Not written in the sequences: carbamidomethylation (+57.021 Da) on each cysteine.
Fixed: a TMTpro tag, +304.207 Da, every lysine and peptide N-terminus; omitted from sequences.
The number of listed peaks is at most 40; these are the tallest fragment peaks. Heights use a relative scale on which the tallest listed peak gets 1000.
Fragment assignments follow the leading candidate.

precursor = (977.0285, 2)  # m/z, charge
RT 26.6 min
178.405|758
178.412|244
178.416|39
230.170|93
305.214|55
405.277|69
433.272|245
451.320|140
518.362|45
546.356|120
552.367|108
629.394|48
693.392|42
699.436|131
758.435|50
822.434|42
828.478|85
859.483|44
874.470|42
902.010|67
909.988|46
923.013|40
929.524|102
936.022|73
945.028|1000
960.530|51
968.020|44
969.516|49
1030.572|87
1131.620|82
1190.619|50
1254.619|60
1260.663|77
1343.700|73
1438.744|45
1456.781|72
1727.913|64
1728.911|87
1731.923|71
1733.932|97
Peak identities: cleaved tag = 305.214, a1 = 405.277, b1 = 433.272, y1 = 451.320, a2 = 518.362, b2 = 546.356, y2 = 552.367, b3-64 = 629.394, b3 = 693.392, y3 = 699.436, b4-64 = 758.435, b4 = 822.434, y4 = 828.478, b5-64 = 859.483, y5 = 929.524, precursor-64^2+ = 945.028, b6-64 = 960.530, precursor-18^2+ = 968.020, y6 = 1030.572, y7 = 1131.620, b8-64 = 1190.619, b8 = 1254.619, y8 = 1260.663, y9-64 = 1343.700, b10-64 = 1438.744, y10-64 = 1456.781
Top hit: QLM(+15.99)ETTTEFTK
How sure: 0.99
Calculated mass: 1952.0422 Da | Precursor mass error: +0.1 ppm | Explained intensity: 63% | Protein: Coiled-coil domain-containing protein 90B, mitochondrial (CCDC90B, Q9GZT6) | Location: 187-197 | Measured neutral mass: 1952.042 Da | Residues whose order the peaks leave open: none

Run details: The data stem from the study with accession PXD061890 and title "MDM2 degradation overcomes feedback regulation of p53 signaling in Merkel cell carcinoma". The sample comes from Homo sapiens. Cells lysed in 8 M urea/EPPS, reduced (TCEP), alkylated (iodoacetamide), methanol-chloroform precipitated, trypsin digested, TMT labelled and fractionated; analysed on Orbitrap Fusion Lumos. Digestion enzyme: trypsin. Measured on Orbitrap Fusion Lumos (HCD).